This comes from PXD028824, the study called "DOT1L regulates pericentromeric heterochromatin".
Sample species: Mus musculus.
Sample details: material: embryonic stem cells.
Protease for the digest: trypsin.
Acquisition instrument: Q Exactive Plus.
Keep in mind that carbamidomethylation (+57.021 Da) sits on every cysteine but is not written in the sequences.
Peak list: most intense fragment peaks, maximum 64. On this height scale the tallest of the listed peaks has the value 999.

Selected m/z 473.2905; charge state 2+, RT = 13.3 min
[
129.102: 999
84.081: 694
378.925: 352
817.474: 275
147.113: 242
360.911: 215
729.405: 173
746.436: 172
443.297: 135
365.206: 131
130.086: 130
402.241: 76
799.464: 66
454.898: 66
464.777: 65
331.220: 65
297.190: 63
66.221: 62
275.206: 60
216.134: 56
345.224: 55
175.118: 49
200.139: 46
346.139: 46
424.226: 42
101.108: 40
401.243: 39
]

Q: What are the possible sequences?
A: KATTTPAKK
Confidence: 99%

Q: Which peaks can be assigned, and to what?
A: y1 = 147.113, y2 = 275.206, y4 = 443.297, y7 = 746.436, y8 = 817.474, b2 = 200.139, b8 = 799.464, y1-H2O = 129.102, y1-NH3 = 130.086, y7-NH3 = 729.405, y7-NH3^2 = 365.206, a1 = 101.108, p-NH3^2 = 464.777, int. PAK = 297.190, Imm-K-NH3 = 84.081

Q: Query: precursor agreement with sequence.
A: Computed m/z 473.2900, giving +1.0 ppm error.

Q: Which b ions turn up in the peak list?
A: b2 and b8.

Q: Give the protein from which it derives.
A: Nucleolin (Ncl, P09405), residues 55 to 63.

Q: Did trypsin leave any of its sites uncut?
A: 2, namely after K1 and K8.